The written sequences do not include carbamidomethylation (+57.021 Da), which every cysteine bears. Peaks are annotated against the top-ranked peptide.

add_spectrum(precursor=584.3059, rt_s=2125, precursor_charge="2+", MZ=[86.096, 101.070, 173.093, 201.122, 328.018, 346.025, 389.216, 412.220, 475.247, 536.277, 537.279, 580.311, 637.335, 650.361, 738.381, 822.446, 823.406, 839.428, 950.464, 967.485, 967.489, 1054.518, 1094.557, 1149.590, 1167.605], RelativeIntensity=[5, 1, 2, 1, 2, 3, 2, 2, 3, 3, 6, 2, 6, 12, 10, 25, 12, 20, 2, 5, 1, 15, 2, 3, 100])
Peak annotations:
L/I immonium 86.096
Q immonium 101.070
b2 201.122
y4 389.216
b4-H2O 412.220
y9-H2O++ 475.247
y5 536.277
y6 637.335
y7 738.381
y8 839.428
y9-NH3 950.464
y9 967.485
y10 1054.518
p 1167.605
Top candidate: ISQTTTFGGQK, confident
Mods: none | Calculated monoisotopic mass: 1166.5932 Da | Error: +3.5 ppm | Intensity explained: 72% | Observed mass: 1166.597 Da | Residues whose order the peaks leave open: G8-K11

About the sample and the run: Taxonomy: Pseudomonas fluorescens. Cultures grown 24 h in BHI broth, pelleted; whole-cell lysates urea-denatured, cysteines alkylated with iodoacetamide, trypsin digested; nanoLC-MS/MS on TripleTOF 6600 with information-dependent acquisition, ProteinPilot search against UniProt P. fluorescens. Sample details: material: cells; medium: BHI broth; time: 24 h growth; extract: whole-cell lysate, tryptic digest. The protein sample was treated with trypsin for digestion. Measurements were performed with TripleTOF 6600 as the instrument.